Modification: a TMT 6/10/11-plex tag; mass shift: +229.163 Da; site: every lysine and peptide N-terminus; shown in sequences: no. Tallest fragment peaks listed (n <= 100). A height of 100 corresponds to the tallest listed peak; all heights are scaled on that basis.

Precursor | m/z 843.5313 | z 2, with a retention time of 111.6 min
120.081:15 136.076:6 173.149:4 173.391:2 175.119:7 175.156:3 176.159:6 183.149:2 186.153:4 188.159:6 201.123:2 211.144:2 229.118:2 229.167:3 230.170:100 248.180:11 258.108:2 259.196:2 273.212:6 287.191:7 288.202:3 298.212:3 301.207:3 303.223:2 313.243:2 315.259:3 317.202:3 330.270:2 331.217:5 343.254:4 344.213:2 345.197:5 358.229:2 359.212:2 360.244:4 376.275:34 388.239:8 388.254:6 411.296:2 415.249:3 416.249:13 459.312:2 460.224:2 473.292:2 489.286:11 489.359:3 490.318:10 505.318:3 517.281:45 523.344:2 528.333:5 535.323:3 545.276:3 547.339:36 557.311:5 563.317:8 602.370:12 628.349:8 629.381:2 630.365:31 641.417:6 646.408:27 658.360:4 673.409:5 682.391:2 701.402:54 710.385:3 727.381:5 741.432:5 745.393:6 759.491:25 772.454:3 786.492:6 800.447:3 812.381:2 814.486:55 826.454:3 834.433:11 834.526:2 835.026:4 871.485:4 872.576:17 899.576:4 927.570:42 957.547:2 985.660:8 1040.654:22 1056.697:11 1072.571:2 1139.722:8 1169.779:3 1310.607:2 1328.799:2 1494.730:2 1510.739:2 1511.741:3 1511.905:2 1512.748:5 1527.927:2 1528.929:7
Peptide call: GTEIALIIVGNK (confidence 99%)
Modifications: only the fixed ones; Formula: C71[13C]8H138N16[15N]2O21; Monoisotopic mass: 1685.0493 Da; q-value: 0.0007; Observed mass: 1685.048 Da; Order not fixed by the main ion series: none
Fragment assignments:
230.17: tag ion
259.20: a1
287.19: b1
298.21: int(IAL)
360.24: a2
376.28: y1
388.24: b2
411.30: int(IALI)
473.29: y2-NH3
489.29: a3
490.32: y2
517.28: b3
547.34: y3
602.37: a4
629.38: y4-NH3
630.37: b4
646.41: y4
673.41: a5
701.40: b5
759.49: y5
786.49: a6
814.49: b6
834.53: precursor-H2O^2
835.03: precursor-H2O^2+i
872.58: y6
899.58: a7
927.57: b7
985.66: y7
1040.65: b8
1056.70: y8
1139.72: b9
1169.78: y9

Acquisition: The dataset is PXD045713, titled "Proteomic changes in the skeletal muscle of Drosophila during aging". The sample under study is from Drosophila melanogaster. Experimental condition: run type: fraction series; strain: w1118; material: thorax (skeletal muscle), male; mixed conditions: age 1 week and 8 weeks; fraction: 7. Protein cleavage by trypsin. Instrument: Orbitrap Fusion (fragmentation by HCD).